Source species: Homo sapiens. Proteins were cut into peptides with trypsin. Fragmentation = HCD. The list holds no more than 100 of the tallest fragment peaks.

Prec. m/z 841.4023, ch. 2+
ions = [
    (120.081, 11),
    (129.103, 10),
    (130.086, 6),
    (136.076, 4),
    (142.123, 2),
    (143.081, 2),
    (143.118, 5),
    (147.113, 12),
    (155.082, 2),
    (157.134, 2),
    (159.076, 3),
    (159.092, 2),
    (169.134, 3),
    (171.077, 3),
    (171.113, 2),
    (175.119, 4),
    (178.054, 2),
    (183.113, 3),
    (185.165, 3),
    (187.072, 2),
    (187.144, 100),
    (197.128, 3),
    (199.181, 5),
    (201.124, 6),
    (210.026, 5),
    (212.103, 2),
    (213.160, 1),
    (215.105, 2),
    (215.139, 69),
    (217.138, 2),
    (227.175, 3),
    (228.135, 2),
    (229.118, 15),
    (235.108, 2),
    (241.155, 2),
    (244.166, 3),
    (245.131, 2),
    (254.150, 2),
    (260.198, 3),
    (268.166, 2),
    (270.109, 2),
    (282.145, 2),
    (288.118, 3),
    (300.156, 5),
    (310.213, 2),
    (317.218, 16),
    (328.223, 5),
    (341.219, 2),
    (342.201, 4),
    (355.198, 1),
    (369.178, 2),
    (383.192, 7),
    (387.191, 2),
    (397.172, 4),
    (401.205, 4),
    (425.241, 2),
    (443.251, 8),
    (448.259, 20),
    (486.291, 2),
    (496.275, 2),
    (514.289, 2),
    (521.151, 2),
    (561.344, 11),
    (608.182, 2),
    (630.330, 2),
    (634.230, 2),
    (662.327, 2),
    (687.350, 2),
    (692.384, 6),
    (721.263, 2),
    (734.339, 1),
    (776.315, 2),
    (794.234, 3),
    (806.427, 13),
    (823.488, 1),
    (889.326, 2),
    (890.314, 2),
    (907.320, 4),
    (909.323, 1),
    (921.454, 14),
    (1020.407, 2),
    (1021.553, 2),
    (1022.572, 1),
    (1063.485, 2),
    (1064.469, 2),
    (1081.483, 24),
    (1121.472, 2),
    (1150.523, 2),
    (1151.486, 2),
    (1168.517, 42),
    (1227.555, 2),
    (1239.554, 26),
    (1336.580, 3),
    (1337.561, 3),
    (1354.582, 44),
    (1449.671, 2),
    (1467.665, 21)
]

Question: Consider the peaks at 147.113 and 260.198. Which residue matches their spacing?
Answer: Difference 113.085, in line with leucine or isoleucine (L/I) (residue mass 113.084).

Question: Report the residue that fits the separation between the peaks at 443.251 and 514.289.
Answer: Taking the difference yields 71.038, in agreement with alanine (A), residue mass 71.037.

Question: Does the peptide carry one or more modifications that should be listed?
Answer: Yes, it carries deamidation on N4 and carbamidomethylation on C7.

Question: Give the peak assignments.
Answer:
* 147.113 = y1 +K
* 260.198 = y2 +I
* 317.218 = y3 +G
* 448.259 = y4 +M
* 561.344 = y5 +L
* 692.384 = y6 +M
* 806.427 = y7 +N
* 921.454 = y8 +D
* 1081.483 = y9 +C(cam)
* 1168.517 = y10 +S
* 1239.554 = y11 +A
* 1354.582 = y12 +N(deam)
* 1467.665 = y13 +L
* 734.339 = y13^2+
* 215.139 = b2 +TL
* 328.223 = b3 +L
* 443.251 = b4 +N(deam)
* 514.289 = b5 +A
* 129.103 = y1-H2O
* 130.086 = y1-NH3
* 1151.486 = y10-NH3
* 1336.580 = y12-H2O
* 1337.561 = y12-NH3
* 197.128 = b2-H2O
* 310.213 = b3-H2O
* 425.241 = b4-H2O
* 496.275 = b5-H2O
* 187.144 = a2
* 486.291 = a5
* 143.118 = internal GI-CO
* 159.076 = internal AS
* 171.113 = internal GI
* 187.072 = internal N(deam)A
* 199.181 = internal LL-CO
* 201.124 = internal LN(deam)-CO
* 217.138 = internal ML-CO
* 227.175 = internal LL
* 229.118 = internal LN(deam)
* 245.131 = internal ML
* 300.156 = internal LN(deam)A
* 342.201 = internal LLN(deam)
* 387.191 = internal LN(deam)AS
* 521.151 = internal C(cam)DNM

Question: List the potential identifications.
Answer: TLLN(deam)ASC(cam)DNMLMGIK 99%

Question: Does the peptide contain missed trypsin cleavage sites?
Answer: None present.

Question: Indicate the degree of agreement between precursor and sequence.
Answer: Theoretical m/z = 841.4015, thus error = +0.9 ppm.